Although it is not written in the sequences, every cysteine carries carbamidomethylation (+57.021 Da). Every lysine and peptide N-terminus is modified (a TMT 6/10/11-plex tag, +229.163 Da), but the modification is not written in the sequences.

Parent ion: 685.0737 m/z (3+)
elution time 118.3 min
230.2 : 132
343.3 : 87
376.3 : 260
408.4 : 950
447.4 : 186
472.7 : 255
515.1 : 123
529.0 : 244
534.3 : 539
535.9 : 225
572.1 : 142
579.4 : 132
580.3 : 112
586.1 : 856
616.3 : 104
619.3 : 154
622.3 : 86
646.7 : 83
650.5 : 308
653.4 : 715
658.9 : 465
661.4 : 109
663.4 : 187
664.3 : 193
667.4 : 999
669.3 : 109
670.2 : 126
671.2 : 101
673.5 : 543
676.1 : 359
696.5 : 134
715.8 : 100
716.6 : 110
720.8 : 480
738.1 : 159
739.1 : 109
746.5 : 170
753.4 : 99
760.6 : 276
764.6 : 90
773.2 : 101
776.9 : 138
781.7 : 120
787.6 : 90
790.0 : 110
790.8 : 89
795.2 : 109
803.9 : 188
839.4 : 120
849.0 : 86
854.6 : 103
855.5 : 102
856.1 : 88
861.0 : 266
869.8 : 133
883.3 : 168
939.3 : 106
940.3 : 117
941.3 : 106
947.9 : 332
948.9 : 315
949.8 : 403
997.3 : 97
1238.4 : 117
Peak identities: y1 at 376.3, y2 at 447.4, y3 at 534.3, y10^2 at 856.1, b1 at 343.3, b3^2 at 408.4, b5^2 at 529.0, b6^2 at 586.1, b7^2 at 667.4, b8^2 at 760.6, b9^2 at 803.9, b10^2 at 839.4, b9-H2O^2 at 795.2, a3 at 787.6
Peptide matches:
* IKDQLNYWSAK	99%
Modifications: only the fixed ones; Molecular formula: C87[13C]12H156N19[15N]3O24; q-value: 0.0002; Taxon: Homo sapiens; Measured neutral mass: 2052.199 Da; Residues whose order the peaks leave open: K2-D3, Q4-L5

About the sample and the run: Sample from Homo sapiens. Experimental condition: run type: fraction series; material: hiPSC-derived pancreatic endocrine cells and adult pancreatic islets (mixed in TMT pool); extract: basic pH reversed-phase peptide fraction. Proteins were subjected to digestion with trypsin. Measured on Orbitrap Fusion (CID). MS2 resolution: low (0.5 m/z tolerance).